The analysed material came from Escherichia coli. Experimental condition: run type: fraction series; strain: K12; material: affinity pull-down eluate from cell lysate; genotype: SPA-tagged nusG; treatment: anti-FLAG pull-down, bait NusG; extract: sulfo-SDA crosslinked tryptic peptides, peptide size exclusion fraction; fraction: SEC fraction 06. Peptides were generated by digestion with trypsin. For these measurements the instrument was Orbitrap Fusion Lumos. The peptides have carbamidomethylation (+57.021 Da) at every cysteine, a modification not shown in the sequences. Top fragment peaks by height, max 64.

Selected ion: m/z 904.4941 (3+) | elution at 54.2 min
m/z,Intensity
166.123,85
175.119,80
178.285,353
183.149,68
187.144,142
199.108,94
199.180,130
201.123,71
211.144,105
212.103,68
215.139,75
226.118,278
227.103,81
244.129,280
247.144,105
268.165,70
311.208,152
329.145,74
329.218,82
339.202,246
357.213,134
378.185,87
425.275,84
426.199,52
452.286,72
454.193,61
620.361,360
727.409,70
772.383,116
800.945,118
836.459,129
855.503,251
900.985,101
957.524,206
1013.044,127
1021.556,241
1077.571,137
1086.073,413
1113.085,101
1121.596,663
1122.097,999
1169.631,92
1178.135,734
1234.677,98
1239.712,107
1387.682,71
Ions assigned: 855.50 = y7; 1239.71 = y10 +LRD; 620.36 = y10++; 727.41 = y12++ +VD; 800.95 = y13++ +F; 836.46 = y14++ +A; 900.99 = y15++ +E; 957.52 = y16++ +L; 1021.56 = y17++ +Q; 1086.07 = y18++ +E; 1121.60 = y19++ +A; 1178.14 = y20++ +L; 1234.68 = y21++ +I; 244.13 = b3 +AAT; 357.21 = b4 +I; 1013.04 = y17-NH3++; 1077.57 = y18-NH3++; 1113.09 = y19-NH3++; 1169.63 = y20-NH3++; 226.12 = b3-H2O; 339.20 = b4-H2O; 452.29 = b5-H2O; 329.22 = a4; 187.14 = internal TI-CO; 199.11 = internal PE-CO; 215.14 = internal TI; 227.10 = internal PE; 247.14 = internal FV; 329.15 = internal AEQ; 1122.10 = y19++ 13C
Candidate: AATILAEQLEAFVDLRDVRQPEVK
Probability correct: 99%
Competing matches: n/a
PTMs: none; Precursor mass error: -1.8 ppm; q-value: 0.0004; Taxon: Escherichia coli